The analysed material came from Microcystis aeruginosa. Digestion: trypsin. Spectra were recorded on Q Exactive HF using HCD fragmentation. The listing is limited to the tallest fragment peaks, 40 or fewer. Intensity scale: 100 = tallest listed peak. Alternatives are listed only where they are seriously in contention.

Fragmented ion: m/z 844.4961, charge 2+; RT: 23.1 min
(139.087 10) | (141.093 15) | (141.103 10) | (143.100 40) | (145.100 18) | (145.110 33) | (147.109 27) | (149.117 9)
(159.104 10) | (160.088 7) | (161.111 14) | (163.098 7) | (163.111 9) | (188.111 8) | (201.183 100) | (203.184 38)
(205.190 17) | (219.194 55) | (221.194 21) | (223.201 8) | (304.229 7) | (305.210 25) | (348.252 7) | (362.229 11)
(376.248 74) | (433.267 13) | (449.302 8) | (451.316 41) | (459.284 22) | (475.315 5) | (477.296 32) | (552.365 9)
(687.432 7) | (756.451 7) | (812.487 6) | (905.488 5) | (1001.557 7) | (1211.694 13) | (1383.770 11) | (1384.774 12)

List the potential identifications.
(+304.21)-ATPISASGFTK(+304.21)
Reliability: near certain, 99%
Alternatives: n/a

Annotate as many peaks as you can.
305.210 cleaved tag, 348.252 a1, 376.248 b1, 449.302 a2, 451.316 y1, 459.284 b2-18, 477.296 b2, 552.365 y2, 687.432 b4, 756.451 y4, 1001.557 y7, 1211.694 y9

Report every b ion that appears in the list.
b1, b2 and b4.

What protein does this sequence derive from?
Photosystem I reaction center subunit XI (psaL, B0JT88), residues 23 to 33.